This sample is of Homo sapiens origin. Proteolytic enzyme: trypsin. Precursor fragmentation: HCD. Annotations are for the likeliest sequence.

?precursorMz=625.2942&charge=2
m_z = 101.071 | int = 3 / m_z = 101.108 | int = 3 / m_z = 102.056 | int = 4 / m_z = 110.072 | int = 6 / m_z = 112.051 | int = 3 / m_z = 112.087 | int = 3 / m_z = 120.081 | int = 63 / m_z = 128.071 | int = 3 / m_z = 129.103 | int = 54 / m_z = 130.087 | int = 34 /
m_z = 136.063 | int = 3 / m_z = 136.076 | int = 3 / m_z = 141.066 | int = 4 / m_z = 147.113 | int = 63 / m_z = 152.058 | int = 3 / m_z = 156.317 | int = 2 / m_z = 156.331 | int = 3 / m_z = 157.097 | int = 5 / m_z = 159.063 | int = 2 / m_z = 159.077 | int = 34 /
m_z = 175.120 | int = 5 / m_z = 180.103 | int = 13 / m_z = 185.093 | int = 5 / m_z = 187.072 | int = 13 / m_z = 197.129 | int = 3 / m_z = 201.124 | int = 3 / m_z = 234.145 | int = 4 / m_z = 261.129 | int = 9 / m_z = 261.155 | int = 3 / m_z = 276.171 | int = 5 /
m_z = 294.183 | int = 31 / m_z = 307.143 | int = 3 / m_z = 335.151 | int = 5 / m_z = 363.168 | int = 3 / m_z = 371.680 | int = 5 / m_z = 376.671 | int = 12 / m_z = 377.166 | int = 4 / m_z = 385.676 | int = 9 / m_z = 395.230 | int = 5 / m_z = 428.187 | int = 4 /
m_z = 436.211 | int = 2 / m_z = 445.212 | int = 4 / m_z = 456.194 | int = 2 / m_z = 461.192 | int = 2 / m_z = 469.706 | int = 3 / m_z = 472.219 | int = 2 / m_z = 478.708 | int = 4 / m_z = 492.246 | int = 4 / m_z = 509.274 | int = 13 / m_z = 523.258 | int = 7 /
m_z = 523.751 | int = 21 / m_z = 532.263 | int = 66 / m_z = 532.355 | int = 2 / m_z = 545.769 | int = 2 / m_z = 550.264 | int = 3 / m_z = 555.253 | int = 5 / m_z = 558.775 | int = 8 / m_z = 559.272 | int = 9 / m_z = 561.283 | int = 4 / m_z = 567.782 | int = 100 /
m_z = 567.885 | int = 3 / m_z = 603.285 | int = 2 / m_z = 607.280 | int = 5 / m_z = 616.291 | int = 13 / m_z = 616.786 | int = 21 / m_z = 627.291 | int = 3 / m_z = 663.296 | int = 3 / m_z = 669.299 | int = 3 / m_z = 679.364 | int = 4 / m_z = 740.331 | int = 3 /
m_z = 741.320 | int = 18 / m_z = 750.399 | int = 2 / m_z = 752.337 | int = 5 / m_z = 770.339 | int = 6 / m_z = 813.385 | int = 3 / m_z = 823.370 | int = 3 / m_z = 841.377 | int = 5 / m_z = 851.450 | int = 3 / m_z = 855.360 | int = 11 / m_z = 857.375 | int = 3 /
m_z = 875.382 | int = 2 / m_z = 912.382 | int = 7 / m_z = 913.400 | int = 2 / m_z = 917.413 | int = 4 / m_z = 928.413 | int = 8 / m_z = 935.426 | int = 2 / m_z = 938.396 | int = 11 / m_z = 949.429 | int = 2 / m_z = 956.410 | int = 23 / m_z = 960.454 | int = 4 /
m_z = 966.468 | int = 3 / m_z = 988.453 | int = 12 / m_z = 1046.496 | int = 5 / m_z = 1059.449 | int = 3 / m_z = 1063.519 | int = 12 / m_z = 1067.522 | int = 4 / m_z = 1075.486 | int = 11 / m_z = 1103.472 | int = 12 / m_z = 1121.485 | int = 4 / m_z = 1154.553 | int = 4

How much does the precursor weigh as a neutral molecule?
Subtract 1.00728 from the m/z and multiply the result by 2: 1248.574 Da.

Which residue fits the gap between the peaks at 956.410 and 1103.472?
The gap is 147.062, which matches phenylalanine (F), residue mass 147.068.

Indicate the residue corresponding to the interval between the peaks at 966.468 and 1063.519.
The interval measures 97.051 and matches proline (P), residue mass 97.053.

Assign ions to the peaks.
567.782: y10++
532.263: y9++
120.081: F immonium
147.113: y1
129.103: y1-H2O
159.077: a2
130.087: y1-NH3
294.183: y2
956.410: b9
523.751: y9-NH3++
616.786: precursor-NH3++
741.320: b7
187.072: b2
509.274: y4
616.291: precursor-H2O++
1063.519: y9
1103.472: b10
938.396: b9-H2O
855.360: b8
1075.486: a10
559.272: y10-NH3++
558.775: y10-H2O++
928.413: a9
523.258: y9-H2O++
276.171: y2-H2O
395.230: y3
555.253: PGRED internal
607.280: y5-NH3
1046.496: y9-NH3
102.056: E immonium
492.246: y4-NH3
478.708: b9++
428.187: b8++
469.706: b9-H2O++
966.468: y8
669.299: PGREDN internal
112.087: R-NH3 immonium
363.168: NTF internal
101.108: K immonium

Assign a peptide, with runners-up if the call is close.
DAPGREDNTFK (confidence 99%)

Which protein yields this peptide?
Myelin basic protein (MBP, P02686), residues 98 to 108.